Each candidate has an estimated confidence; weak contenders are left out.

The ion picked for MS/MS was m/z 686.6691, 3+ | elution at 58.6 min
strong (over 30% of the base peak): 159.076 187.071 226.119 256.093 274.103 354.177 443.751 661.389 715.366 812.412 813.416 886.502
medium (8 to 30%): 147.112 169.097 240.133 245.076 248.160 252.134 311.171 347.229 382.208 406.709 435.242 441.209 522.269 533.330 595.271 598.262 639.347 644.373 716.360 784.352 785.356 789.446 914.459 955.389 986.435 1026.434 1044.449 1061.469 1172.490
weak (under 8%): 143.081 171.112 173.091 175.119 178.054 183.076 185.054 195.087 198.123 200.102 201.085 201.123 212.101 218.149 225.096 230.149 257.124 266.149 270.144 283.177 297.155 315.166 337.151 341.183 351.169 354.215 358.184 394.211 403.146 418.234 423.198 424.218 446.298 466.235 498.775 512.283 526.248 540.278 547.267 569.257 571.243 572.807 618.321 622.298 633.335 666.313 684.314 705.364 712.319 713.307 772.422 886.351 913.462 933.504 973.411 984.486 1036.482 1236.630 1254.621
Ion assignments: 147.112 [y1 +K] | 248.160 [y2 +T] | 347.229 [y3 +V] | 446.298 [y4 +V] | 533.330 [y5 +S] | 661.389 [y6 +Q] | 789.446 [y7 +Q] | 886.502 [y8 +P] | 443.751 [y8^2] | 187.071 [b2 +DA] | 274.103 [b3 +S] | 712.319 [b7] | 973.411 [b10 +SSS] | 1044.449 [b11 +A] | 1172.490 [b12 +Q] | 230.149 [y2-H2O] | 644.373 [y6-NH3] | 772.422 [y7-NH3] | 435.242 [y8-NH3^2] | 498.775 [y9-H2O^2] | 256.093 [b3-H2O] | 955.389 [b10-H2O] | 1026.434 [b11-H2O] | 159.076 [a2] | 684.314 [a7] | 297.155 [int AQP] | 315.166 [int QSV] | 354.177 [int QPQ] | 441.209 [int PQQS] | 540.278 [int PQQSV] | 639.347 [int PQQSVV]
Proposed sequence: DASMGIHSSSAQPQQSVVTK
Confidence: 99%
Modifications: none
Chemical formula: C84H140N26O32S
Calculated mass: 2056.9848 Da
Backbone bonds with an ion: 13 of 19
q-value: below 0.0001
Observed mass: 2056.985 Da
Order not shown by the fragments: D1-A2, M4-H7

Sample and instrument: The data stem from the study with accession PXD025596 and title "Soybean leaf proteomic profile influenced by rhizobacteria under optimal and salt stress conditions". The biological material was derived from Glycine max. The digesting enzyme was trypsin. Recorded on Q Exactive HF.